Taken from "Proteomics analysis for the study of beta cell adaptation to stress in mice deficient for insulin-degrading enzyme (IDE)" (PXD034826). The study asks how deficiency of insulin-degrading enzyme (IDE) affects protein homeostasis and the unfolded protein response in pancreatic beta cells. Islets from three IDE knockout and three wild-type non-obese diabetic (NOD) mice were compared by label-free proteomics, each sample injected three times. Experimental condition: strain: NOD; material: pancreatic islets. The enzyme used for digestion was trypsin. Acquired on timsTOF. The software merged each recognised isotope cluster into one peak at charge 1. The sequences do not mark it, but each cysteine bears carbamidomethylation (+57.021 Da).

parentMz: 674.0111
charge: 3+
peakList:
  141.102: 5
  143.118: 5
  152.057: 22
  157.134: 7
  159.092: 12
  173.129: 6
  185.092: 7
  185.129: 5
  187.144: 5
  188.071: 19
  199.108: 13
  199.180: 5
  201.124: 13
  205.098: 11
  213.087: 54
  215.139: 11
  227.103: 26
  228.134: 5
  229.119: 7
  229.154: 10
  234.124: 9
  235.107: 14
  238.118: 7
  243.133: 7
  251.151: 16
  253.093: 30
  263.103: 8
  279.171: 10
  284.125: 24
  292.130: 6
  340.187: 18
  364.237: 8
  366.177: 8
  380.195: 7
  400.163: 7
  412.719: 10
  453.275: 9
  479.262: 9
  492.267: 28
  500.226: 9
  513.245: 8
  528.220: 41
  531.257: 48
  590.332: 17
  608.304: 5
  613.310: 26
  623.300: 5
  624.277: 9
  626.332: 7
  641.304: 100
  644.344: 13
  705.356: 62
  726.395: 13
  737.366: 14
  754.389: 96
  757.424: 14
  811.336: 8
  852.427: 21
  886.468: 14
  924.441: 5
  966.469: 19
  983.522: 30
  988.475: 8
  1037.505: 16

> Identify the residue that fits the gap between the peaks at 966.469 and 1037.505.
Observed 71.036, residue mass 71.037, matched to alanine (A).

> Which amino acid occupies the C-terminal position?
The residue is leucine or isoleucine (L/I).

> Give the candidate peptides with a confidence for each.
NFEHLIPDAPELIHDFL
Estimated probability: 99%

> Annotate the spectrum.
185.092: int PD-CO, 199.108: int PE-CO, 213.087: int PD, 215.139: int EL-CO, 227.103: int PE, 234.124: a2, 235.107: int DF-CO, 243.133: int EL, 251.151: int HL, 253.093: int HD, 263.103: int DF, 279.171: y2, 284.125: int PDA, 340.187: int PEL, 364.237: int HLI, 366.177: int IHD, 380.195: int EHL, 400.163: int HDF, 479.262: int LIHD, 492.267: y8 2+, 500.226: a4, 513.245: y4-H2O, 528.220: b4, 531.257: y4, 590.332: int PELIH, 613.310: a5, 623.300: b5-H2O, 624.277: b5-NH3, 626.332: y5-H2O, 641.304: b5, 644.344: y5, 705.356: int PELIHD, 726.395: a6, 737.366: b6-NH3, 754.389: b6, 757.424: y6, 886.468: y7, 966.469: b8, 983.522: y8, 1037.505: b9

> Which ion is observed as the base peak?
It is b5 at m/z 641.304: the first 5 residues (NFEHL), charge 1+.

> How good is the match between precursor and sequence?
Theoretical m/z = 674.0107, thus error = +0.6 ppm.

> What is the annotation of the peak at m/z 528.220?
m/z 528.220, ion b4, the first 4 residues (NFEH), charge 1+.

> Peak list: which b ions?
b4, b5, b6, b8 and b9.